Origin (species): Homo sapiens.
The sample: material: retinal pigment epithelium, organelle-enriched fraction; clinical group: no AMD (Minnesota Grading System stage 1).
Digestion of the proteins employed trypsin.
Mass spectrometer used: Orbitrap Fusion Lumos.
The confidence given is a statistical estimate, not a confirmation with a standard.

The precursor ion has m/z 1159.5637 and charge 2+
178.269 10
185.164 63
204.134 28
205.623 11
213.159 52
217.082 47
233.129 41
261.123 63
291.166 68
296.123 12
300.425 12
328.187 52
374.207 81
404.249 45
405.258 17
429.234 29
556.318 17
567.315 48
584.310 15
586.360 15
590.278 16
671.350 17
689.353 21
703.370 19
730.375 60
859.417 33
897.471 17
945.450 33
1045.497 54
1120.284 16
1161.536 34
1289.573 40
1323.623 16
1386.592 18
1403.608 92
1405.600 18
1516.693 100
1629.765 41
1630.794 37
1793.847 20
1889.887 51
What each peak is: [(185.164, "a2"), (204.134, "y2"), (213.159, "b2"), (217.082, "internal-DT"), (233.129, "internal-PY-28"), (261.123, "internal-PY"), (291.166, "y3"), (328.187, "b3"), (374.207, "internal-PYL"), (404.249, "y4"), (429.234, "b4"), (567.315, "y5"), (689.353, "b6"), (730.375, "y6"), (859.417, "y7"), (945.450, "y15(2+)"), (1045.497, "y8"), (1289.573, "y10"), (1386.592, "y11-17"), (1403.608, "y11"), (1516.693, "y12"), (1629.765, "y13"), (1889.887, "y15")]
Peptide candidates:
  VLDTPYLLNEDWEYYLSGK (confidence 99%)
Calculated monoisotopic mass: 2317.1154 Da
Mass error: -1.1 ppm
Share of listed intensity explained: 78%
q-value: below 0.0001
Measured neutral mass: 2317.113 Da